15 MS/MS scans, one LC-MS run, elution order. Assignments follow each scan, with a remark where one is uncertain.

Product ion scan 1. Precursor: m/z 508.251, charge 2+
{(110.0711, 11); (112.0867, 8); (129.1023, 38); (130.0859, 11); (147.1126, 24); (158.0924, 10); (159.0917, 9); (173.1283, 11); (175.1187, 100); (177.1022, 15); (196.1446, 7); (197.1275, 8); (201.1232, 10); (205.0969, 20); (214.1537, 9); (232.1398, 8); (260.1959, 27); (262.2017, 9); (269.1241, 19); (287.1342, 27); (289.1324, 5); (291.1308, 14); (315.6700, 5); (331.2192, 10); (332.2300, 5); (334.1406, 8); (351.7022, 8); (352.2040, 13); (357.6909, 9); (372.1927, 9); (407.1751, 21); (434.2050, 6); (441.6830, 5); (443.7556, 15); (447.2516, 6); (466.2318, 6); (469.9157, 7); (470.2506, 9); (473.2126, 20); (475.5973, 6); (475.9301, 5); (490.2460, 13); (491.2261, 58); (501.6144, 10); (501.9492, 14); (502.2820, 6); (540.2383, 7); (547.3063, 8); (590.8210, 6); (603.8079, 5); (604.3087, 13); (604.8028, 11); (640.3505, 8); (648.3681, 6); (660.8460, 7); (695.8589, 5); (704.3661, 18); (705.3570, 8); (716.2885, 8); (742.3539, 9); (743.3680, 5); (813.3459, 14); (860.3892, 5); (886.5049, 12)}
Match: no reliable match

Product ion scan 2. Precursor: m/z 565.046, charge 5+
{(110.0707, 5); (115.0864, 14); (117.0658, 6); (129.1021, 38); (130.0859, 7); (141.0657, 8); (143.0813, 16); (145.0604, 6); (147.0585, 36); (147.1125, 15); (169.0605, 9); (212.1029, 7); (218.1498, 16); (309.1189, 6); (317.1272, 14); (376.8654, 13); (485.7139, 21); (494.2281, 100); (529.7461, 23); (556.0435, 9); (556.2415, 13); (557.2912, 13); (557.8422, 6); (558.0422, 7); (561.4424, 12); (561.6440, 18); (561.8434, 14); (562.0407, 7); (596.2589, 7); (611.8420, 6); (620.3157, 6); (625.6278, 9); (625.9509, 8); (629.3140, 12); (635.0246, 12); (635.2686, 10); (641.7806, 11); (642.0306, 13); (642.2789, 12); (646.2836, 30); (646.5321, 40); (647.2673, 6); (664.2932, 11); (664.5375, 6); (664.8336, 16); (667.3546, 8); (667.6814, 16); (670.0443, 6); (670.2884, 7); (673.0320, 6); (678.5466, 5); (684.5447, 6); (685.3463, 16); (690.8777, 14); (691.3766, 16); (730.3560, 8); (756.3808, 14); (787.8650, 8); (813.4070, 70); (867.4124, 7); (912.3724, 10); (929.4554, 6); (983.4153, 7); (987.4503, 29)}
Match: no confident match

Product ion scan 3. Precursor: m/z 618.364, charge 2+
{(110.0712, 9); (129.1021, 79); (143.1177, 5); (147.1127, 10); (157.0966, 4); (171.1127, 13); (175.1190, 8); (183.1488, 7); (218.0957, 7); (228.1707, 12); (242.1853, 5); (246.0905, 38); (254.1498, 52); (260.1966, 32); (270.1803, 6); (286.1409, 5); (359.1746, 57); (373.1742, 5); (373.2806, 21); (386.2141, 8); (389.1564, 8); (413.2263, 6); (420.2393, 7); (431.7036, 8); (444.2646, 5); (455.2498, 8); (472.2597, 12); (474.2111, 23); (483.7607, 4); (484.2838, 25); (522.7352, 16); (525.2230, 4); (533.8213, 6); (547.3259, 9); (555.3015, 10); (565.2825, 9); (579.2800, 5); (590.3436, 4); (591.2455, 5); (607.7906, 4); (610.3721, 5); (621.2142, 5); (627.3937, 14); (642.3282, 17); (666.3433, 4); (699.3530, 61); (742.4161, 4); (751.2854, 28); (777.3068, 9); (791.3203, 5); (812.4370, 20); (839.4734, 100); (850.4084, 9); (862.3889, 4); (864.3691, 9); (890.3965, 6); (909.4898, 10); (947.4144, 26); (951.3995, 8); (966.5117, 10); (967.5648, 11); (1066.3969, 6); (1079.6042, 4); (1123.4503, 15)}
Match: KSCNK[Acetyl]FILLK, 20%; K[Acetyl]SCNKFILLK, 20%
The doubt is over which residue is modified.
Annotation (best match): 147.1127 [y1], 260.1966 [y2], 373.2806 [y3], 129.1021 [y1-H2O], 242.1853 [y2-H2O], 143.1177 [K(ac) immonium]
Probable co-eluting peptide: GVCQHHDLGPLGSAAHTR (3+), giving 157.0966 [b2], 175.1190 [y1], 413.2263 [y3], 525.2230 [b5], 555.3015 [y5], 642.3282 [y6], 699.3530 [y7], 777.3068 [b7], 812.4370 [y8], 890.3965 [b8], 909.4898 [y9], 947.4144 [b9], 966.5117 [y10]

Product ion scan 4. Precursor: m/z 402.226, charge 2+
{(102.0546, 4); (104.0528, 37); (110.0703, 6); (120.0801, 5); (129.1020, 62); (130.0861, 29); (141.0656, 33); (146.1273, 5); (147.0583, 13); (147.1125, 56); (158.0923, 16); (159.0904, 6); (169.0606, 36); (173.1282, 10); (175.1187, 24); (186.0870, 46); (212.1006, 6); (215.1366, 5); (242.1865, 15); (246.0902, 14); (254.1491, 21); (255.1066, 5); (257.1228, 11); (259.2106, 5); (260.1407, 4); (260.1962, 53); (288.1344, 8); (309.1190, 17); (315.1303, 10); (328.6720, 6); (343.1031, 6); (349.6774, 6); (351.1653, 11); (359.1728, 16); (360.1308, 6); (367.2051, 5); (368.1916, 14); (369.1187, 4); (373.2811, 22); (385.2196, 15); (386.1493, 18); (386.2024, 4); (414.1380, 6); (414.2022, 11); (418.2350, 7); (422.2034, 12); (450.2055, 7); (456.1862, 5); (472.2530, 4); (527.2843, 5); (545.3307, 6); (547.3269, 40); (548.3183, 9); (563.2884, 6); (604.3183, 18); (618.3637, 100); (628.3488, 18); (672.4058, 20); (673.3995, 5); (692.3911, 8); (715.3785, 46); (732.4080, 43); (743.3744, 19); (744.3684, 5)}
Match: none found

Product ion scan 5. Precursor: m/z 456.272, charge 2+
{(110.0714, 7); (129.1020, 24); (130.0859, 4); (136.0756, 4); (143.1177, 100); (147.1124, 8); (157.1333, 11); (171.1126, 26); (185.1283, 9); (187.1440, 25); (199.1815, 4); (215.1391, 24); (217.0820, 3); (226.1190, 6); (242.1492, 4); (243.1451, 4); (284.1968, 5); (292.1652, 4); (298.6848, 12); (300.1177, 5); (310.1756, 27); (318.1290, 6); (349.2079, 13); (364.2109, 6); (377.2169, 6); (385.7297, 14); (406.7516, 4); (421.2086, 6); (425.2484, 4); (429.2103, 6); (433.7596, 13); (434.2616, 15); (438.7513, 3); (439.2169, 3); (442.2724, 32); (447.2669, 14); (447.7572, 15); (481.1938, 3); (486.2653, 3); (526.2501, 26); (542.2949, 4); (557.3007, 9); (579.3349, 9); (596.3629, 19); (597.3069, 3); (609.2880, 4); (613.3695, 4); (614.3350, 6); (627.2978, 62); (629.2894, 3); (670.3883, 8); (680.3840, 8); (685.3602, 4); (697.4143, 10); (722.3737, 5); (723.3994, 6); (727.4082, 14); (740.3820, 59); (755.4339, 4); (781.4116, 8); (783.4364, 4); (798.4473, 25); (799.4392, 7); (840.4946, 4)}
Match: not identified
Some peaks fit a peptide that may have been co-isolated: GIITSEYK (2+), giving 147.1124 [y1], 171.1126 [b2], 284.1968 [b3], 310.1756 [y2], 439.2169 [y3], 526.2501 [y4], 627.2978 [y5], 740.3820 [y6]

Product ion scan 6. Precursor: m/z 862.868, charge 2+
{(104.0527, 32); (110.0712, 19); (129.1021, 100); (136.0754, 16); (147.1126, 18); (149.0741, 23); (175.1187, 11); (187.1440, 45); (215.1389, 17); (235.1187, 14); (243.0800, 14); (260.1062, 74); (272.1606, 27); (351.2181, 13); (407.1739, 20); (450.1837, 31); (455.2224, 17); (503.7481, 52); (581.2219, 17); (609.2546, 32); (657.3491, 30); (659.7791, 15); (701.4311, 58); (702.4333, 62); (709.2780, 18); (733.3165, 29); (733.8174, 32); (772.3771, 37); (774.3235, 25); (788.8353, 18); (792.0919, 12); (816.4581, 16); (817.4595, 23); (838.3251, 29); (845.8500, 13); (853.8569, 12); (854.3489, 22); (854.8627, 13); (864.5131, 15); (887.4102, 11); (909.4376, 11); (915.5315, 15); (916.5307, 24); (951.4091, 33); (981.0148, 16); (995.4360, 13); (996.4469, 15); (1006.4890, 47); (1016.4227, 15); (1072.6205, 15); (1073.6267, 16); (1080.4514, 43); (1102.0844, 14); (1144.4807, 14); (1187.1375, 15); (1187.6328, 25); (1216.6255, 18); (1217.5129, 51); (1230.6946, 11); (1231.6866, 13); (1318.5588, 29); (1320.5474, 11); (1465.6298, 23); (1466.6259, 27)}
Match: no confident match

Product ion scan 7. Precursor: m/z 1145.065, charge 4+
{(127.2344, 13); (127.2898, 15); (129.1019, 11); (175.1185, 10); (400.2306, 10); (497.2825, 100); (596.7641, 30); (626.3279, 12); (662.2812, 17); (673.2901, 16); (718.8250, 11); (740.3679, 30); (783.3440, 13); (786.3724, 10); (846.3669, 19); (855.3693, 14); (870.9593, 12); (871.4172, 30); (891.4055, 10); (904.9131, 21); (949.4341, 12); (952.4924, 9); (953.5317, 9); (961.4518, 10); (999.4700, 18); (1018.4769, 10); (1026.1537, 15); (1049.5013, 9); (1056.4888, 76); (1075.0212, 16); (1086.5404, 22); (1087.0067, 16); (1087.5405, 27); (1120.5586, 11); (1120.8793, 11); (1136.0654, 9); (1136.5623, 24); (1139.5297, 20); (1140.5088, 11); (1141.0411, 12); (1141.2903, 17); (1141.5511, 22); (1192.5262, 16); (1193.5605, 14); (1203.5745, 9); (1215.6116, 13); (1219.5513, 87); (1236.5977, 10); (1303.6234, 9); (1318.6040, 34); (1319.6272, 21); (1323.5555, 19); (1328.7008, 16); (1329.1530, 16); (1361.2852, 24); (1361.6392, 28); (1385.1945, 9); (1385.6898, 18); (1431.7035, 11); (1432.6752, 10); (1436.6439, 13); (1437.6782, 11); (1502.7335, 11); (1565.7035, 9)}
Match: none found

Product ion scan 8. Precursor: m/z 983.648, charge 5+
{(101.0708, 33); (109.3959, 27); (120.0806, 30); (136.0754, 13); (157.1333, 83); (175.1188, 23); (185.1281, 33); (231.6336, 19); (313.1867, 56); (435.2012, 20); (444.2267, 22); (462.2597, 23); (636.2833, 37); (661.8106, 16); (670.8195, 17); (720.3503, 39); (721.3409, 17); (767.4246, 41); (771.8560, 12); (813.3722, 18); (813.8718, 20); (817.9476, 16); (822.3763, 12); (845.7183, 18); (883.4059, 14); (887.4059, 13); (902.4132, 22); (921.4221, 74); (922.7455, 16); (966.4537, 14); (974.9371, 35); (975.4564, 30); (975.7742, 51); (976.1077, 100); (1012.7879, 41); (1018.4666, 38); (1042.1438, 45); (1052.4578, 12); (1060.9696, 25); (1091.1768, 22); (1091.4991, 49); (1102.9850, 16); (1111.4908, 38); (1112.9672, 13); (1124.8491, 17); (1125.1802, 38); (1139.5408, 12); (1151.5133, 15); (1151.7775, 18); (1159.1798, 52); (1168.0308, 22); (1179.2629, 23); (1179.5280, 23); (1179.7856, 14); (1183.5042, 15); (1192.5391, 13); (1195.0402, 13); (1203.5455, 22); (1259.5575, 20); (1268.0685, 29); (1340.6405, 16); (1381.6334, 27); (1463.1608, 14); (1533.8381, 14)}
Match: no reliable match

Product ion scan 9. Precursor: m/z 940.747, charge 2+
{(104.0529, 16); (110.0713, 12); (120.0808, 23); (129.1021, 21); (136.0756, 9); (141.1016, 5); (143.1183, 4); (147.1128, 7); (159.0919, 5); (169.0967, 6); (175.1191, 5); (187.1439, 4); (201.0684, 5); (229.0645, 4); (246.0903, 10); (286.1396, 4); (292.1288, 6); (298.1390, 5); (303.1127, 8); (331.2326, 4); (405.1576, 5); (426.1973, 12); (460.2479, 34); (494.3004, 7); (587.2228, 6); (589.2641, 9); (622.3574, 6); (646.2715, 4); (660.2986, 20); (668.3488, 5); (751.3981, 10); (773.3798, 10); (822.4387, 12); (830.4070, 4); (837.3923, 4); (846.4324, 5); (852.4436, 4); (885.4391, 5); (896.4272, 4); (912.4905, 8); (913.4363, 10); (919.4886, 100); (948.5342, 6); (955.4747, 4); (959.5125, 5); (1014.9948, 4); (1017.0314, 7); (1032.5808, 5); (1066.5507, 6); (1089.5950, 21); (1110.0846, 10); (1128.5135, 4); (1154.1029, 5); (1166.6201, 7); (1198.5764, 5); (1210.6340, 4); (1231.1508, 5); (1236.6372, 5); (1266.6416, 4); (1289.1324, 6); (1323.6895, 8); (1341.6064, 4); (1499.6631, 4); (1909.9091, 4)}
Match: unassigned
Some peaks fit a peptide that may have been co-isolated: MNGFNVLHPMGWDSFGLPAEQYAIK (3+), giving 147.1128 [y1], 246.0903 [b2], 303.1127 [b3], 331.2326 [y3], 494.3004 [y4], 622.3574 [y5], 751.3981 [y6], 822.4387 [y7], 913.4363 [b8], 919.4886 [y8], 1089.5950 [y10], 1323.6895 [y12], 1499.6631 [b13], 1909.9091 [y17]

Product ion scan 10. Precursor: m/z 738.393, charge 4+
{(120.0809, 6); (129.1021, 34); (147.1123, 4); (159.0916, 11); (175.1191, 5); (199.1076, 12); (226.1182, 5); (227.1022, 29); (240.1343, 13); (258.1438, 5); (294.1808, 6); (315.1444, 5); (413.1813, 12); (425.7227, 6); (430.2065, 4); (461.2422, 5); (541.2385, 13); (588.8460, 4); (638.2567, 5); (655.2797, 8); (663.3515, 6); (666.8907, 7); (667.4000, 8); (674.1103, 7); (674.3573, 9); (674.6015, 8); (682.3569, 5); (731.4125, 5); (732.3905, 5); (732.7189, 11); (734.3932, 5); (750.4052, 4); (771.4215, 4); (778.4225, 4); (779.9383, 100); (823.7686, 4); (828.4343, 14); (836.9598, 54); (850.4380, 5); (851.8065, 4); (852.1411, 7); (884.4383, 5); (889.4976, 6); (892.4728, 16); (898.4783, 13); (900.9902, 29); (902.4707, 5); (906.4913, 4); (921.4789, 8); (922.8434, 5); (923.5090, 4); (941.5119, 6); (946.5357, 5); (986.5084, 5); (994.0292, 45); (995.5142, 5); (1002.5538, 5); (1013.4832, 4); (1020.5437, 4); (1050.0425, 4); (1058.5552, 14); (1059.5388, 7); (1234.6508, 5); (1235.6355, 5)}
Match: none found

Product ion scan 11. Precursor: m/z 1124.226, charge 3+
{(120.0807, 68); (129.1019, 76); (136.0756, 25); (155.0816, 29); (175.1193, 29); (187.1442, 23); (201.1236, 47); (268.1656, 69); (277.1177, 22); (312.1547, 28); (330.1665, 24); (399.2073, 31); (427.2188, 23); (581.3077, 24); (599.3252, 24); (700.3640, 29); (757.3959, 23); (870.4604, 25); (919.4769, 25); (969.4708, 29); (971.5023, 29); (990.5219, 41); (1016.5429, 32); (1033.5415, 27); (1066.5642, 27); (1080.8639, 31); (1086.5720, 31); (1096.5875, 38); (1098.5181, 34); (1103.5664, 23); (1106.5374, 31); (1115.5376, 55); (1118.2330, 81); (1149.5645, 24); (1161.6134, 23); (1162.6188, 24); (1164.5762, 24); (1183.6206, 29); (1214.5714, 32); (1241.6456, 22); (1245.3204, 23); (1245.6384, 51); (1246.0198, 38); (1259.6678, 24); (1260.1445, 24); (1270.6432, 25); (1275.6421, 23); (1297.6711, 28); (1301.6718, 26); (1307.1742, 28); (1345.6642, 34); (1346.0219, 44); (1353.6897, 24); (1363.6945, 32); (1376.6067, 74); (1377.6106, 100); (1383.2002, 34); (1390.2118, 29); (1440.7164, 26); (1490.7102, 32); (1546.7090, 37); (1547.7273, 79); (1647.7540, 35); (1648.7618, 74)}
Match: no confident match

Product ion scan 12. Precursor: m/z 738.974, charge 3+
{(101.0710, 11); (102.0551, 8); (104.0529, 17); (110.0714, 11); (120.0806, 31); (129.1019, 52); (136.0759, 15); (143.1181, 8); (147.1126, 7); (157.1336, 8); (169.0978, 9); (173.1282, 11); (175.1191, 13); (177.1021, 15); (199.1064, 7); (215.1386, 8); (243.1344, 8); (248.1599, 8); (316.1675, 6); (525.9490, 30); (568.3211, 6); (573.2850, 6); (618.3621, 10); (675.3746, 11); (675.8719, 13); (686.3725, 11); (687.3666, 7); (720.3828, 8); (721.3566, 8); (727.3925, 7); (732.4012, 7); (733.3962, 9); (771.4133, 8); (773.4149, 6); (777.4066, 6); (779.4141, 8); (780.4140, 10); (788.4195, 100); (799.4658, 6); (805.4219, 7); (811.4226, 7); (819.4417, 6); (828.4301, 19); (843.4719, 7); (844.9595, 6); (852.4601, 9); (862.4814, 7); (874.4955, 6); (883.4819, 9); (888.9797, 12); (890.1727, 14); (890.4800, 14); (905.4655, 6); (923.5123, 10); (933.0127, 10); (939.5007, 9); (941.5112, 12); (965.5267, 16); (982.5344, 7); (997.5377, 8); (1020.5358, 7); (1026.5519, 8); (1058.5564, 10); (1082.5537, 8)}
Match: not identified

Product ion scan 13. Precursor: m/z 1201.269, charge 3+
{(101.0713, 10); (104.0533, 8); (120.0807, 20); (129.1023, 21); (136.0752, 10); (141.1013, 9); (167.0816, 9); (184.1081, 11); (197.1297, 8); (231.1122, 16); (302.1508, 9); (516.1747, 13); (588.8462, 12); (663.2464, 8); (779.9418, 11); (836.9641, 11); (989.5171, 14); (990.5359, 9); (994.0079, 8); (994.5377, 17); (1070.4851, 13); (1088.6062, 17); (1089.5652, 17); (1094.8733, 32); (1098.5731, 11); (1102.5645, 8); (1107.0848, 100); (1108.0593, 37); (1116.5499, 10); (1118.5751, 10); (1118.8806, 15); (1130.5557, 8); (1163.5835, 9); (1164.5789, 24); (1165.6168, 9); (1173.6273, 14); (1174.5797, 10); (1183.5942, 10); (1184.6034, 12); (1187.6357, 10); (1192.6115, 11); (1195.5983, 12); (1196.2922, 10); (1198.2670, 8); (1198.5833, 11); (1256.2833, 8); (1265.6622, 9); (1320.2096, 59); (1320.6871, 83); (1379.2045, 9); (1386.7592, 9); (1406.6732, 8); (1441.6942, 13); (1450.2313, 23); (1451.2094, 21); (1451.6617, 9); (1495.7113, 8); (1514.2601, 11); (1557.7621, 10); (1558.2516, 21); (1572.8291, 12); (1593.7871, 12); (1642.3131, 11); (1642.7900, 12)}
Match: unidentified

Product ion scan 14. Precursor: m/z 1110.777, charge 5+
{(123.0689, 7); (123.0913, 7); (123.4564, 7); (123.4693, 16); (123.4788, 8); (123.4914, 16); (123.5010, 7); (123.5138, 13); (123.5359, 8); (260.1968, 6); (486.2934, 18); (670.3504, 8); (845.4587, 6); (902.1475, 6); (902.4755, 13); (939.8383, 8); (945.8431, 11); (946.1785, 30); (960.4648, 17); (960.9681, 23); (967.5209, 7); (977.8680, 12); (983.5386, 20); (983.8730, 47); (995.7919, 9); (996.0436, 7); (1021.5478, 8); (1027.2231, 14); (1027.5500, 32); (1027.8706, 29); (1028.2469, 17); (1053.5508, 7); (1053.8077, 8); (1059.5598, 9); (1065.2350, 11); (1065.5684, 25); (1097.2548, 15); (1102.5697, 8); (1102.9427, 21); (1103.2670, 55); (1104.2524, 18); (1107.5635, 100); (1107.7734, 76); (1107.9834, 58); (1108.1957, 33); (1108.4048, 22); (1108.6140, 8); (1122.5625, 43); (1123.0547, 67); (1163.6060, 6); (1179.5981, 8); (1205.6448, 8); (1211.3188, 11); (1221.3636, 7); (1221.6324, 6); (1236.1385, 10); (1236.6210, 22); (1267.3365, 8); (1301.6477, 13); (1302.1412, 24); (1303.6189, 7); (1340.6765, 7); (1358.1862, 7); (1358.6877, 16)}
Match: no reliable match

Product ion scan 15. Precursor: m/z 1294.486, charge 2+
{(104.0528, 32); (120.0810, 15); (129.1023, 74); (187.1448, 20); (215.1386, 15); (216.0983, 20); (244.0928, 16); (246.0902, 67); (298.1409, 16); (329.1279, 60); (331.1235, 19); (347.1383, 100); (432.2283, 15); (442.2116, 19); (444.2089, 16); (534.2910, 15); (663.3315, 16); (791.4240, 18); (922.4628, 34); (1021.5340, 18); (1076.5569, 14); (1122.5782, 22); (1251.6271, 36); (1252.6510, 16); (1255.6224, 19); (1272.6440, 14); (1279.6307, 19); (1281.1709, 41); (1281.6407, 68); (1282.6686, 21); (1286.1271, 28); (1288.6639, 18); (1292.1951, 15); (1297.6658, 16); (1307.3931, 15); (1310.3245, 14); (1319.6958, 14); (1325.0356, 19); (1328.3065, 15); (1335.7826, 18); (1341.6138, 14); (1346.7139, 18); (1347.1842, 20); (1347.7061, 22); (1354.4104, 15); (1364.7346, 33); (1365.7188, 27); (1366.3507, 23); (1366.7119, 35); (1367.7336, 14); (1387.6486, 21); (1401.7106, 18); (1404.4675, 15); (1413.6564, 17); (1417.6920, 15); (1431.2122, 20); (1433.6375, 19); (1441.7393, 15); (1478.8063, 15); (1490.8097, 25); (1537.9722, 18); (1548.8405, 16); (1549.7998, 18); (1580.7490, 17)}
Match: no reliable match

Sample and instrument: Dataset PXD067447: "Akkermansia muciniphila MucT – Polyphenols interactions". Source species: Akkermansia muciniphila ATCC BAA-835. The study examines how the gut bacterium Akkermansia muciniphila MucT adapts at the proteome level to dietary proanthocyanidins, with attention to iron acquisition and xenosiderophore uptake. Cultures were grown in basal medium with cranberry PACs, grape skin PACs, urolithin A or a vehicle control, in triplicate, and harvested after 12 and 21 hours. Sample details: strain: MucT (ATCC BAA-835); material: cells; medium: basal medium; treatment: vehicle control; time: 21 h. The protein sample was treated with trypsin for digestion. Acquisition: HCD on Orbitrap Exploris 480.